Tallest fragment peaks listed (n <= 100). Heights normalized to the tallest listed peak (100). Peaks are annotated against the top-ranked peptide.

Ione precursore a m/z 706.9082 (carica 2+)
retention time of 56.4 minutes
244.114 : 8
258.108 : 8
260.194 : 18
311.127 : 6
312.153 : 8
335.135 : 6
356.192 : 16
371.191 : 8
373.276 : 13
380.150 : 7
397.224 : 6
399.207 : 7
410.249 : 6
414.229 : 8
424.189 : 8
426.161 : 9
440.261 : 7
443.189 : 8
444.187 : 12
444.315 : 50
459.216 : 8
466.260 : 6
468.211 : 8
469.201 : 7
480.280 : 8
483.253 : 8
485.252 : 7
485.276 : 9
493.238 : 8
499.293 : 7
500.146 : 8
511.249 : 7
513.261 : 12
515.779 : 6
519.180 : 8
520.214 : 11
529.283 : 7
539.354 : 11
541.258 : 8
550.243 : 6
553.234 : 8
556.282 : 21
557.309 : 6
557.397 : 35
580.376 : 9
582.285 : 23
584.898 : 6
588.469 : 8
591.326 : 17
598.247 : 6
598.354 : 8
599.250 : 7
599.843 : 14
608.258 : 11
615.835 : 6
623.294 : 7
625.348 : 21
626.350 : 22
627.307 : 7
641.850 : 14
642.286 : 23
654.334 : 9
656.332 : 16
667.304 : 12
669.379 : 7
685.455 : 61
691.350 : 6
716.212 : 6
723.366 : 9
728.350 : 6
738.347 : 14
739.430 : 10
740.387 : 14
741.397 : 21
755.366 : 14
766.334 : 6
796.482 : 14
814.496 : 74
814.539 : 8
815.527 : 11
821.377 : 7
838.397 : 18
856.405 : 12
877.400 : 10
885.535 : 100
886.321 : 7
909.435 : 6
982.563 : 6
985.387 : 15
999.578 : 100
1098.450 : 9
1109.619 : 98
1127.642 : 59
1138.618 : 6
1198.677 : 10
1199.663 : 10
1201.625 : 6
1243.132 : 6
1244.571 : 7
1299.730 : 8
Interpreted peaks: y2 (260.194), y3 (373.276), y4 (444.315), y5 (557.397), y6 (685.455), y7 (814.496), y8 (885.535), y9 (999.578), y10 (1127.642), y11 (1198.677), y11²⁺ (599.843), y12 (1299.730), b4 (414.229), b7 (728.350), b8 (856.405), y7-H2O (796.482), y9-NH3 (982.563), y10-H2O (1109.619), y11-NH3²⁺ (591.326), y12-NH3²⁺ (641.850), b5-NH3 (511.249), b6-NH3 (582.285), b8-H2O (838.397), int. EQ (258.108), int. EQI (371.191)
Best hit: ITAQNAEQIALLK
Probability correct: 99%
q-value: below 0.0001; Measured neutral mass: 1411.802 Da

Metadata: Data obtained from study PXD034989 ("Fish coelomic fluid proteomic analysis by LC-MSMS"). Digestion protease: trypsin. Run on timsTOF Pro.